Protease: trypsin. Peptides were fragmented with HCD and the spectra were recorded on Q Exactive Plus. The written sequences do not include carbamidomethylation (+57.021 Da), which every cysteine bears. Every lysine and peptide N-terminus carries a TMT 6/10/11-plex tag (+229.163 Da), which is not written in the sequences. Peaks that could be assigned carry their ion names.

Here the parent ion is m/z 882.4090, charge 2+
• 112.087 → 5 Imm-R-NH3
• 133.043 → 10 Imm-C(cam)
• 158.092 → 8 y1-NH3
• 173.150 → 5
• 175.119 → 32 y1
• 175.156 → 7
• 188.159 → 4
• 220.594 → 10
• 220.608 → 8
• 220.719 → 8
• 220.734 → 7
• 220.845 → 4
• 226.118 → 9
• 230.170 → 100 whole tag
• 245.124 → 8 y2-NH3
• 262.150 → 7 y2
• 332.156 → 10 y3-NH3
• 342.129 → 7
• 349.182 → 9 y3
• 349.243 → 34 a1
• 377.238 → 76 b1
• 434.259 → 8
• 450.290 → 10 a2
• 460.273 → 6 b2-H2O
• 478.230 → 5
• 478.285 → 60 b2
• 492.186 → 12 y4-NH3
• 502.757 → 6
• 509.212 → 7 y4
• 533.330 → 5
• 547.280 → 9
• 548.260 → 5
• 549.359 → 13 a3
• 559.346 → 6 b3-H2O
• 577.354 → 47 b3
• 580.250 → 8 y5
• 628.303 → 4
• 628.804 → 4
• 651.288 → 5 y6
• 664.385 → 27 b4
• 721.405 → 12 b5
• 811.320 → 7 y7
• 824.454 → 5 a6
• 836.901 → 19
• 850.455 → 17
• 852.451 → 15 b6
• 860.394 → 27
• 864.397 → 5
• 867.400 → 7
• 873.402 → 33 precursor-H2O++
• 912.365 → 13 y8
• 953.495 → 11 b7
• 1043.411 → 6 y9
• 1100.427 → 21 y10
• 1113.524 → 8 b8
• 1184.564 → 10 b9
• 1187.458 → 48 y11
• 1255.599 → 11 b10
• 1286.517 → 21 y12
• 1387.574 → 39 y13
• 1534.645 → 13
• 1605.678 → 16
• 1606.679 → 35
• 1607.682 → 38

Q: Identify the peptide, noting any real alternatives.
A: {"FTVSGMTCAACSSR": "99%"}

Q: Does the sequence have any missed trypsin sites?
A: No site was missed.

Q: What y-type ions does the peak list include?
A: y1, y2, y3, y4, y5, y6, y7, y8, y9, y10, y11, y12 and y13.

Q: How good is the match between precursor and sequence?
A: Calc. m/z 882.4075, error +1.8 ppm.